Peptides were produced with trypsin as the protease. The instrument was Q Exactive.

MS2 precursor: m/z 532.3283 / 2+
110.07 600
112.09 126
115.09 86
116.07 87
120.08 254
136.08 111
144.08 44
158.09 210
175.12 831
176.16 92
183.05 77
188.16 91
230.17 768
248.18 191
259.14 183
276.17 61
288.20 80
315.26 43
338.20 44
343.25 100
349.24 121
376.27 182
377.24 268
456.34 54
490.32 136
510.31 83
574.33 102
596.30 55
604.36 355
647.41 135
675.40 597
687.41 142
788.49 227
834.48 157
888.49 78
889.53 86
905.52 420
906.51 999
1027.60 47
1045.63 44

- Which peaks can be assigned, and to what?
  175.12	y_1
276.17	y_2
574.33	y_5
687.41	y_6
377.24	b_1
490.32	b_2
604.36	b_3
675.40	b_4
788.49	b_5
889.53	b_6
158.09	y_1-NH3
259.14	y_2-NH3
349.24	a_1
647.41	a_4
112.09	imm(R-NH3)
120.08	imm(F)
230.17	intact tag

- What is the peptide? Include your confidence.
  1) (tmt)-FINALTR (99%)

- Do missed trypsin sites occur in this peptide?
  No missed cleavages.